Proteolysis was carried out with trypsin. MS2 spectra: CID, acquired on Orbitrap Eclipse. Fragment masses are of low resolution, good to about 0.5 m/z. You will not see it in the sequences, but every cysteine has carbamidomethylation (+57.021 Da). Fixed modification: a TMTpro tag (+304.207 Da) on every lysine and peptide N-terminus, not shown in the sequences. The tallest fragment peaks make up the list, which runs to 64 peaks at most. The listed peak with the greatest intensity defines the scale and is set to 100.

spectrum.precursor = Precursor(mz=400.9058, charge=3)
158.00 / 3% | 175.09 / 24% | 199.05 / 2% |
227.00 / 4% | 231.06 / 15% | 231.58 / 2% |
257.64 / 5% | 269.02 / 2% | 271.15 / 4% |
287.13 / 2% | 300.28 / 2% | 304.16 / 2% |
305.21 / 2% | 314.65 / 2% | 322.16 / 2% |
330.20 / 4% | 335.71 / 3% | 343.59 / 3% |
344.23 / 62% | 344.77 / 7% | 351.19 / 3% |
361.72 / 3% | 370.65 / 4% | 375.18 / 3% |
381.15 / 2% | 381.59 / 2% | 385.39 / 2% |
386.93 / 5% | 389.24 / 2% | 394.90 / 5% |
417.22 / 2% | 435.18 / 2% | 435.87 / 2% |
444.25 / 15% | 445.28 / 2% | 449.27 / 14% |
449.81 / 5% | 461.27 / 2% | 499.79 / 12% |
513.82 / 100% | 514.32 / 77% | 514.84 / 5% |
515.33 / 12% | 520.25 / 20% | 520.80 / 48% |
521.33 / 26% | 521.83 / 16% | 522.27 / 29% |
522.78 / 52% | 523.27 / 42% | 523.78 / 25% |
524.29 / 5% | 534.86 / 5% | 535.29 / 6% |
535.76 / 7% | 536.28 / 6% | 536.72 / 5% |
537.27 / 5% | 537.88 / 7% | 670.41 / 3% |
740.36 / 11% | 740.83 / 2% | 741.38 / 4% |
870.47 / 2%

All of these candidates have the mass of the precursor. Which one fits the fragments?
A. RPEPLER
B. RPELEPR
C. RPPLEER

It's A: RPEPLER.

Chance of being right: 0.99
Annotation: 175.09: y1 | 304.16: y2 | 514.32: y4 | 257.64: y4^2 | 740.36: y6 | 370.65: y6^2 | 231.06: b1^2 | 344.23: b3^2 | 449.27: b5^2 | 513.82: b6^2 | 670.41: b3-17